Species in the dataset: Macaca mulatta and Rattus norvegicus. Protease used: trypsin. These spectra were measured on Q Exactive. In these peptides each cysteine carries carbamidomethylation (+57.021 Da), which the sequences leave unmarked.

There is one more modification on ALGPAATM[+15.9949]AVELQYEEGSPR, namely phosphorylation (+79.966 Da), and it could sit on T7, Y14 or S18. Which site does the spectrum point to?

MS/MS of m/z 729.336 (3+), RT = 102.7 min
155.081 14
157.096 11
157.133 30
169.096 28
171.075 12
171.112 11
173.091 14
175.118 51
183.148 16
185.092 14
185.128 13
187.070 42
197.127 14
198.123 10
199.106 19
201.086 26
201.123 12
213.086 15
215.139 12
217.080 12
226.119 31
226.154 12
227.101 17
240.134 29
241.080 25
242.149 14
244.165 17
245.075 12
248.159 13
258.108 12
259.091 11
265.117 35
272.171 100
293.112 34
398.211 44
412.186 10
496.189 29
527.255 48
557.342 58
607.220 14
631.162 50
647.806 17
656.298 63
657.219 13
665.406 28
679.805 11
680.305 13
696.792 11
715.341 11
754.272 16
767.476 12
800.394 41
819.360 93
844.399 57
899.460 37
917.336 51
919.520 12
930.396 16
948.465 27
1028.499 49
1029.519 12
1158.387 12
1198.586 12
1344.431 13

The site is S18, and the peptide is written ALGPAATM[+15.9949]AVELQYEEGS[+79.9663]PR. Modification at S18 explains y4 at 496.189 and y6 at 754.272; modification at Y14 does not. Compatible with b9 at 800.394, y7 at 917.336 and b11 at 1028.499: S18. Not compatible: T7.

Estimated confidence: near certain
What each peak is:
ion	m/z
GP internal	155.081
a2	157.133
PA internal	169.096
LG internal	171.112
AT internal	173.091
y1	175.118
b2	185.128
EG internal	187.070
GPA internal	226.119
PAA internal	240.134
EE-H2O internal	241.080
b3	242.149
EE internal	259.091
YE-CO internal	265.117
y2	272.171
YE internal	293.112
y4-H3PO4	398.211
y4	496.189
y5-H3PO4	527.255
y5-H2O	607.220
y6-H3PO4	656.298
y6	754.272
b9	800.394
y7-H3PO4	819.360
b10	899.460
y7	917.336
b11	1028.499